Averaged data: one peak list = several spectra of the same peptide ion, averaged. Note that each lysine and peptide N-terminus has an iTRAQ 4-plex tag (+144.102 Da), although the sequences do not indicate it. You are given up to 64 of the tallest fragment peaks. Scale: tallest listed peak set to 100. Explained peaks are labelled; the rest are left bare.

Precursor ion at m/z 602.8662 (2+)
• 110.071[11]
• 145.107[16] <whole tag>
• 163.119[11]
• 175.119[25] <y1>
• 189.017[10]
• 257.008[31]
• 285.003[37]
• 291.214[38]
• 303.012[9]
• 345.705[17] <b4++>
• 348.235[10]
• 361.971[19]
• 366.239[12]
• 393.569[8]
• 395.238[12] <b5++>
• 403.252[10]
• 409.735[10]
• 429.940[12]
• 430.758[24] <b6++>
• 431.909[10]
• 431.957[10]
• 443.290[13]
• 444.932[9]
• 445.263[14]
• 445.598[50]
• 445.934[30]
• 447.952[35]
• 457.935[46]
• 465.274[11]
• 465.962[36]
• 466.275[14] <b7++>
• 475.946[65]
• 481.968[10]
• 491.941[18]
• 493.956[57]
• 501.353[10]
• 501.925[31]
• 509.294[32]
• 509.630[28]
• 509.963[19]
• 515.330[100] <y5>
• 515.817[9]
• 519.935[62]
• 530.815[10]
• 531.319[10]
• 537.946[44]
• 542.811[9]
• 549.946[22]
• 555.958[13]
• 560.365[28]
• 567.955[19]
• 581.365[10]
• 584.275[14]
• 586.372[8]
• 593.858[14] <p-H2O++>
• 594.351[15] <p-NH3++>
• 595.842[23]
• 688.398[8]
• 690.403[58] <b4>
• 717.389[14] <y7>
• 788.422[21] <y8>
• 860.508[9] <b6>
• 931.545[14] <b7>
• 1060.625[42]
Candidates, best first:
* KASDVAAVR (secure)
Explained intensity: 24% | Bonds covered: 7 of 8

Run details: The biological material was derived from Plasmodium falciparum. Fragmentation used: HCD.